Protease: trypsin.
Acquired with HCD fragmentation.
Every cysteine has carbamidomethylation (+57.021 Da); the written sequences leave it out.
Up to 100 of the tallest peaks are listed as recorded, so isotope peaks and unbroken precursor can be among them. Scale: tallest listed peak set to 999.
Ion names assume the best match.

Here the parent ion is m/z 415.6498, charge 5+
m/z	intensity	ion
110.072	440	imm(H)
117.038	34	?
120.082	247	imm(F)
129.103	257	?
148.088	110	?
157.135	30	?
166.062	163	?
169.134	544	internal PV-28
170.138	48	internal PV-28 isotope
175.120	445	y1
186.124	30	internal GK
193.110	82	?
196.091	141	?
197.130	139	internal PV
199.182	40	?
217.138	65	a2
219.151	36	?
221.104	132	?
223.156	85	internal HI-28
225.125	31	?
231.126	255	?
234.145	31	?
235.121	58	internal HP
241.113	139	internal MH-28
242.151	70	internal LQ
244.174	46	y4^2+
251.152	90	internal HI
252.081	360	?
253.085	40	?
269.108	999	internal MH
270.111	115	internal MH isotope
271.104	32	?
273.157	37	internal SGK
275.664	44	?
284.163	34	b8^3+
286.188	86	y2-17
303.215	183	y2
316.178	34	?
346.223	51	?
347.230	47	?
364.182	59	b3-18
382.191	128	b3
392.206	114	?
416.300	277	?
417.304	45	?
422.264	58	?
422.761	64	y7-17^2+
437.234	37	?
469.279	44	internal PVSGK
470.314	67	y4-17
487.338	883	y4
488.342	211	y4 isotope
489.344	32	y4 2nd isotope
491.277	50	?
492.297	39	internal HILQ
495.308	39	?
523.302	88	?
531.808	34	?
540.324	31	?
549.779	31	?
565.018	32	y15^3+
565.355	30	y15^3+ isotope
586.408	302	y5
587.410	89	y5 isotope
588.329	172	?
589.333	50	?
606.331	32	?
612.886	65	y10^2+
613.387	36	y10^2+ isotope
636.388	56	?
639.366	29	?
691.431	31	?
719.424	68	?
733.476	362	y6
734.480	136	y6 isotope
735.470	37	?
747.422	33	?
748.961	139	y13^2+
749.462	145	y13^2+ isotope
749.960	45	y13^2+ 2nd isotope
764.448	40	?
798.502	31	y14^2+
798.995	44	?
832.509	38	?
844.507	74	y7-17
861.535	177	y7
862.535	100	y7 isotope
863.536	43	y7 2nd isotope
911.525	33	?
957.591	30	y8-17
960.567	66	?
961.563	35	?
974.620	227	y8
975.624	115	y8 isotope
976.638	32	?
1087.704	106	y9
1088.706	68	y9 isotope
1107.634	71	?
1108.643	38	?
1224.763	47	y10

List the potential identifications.
1. IMHPVSGKHILQFVAIKR [very high]

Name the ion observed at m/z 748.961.
That's y13^2+ at m/z 748.961, in other words the last 13 residues (SGKHILQFVAIKR), charge 2+.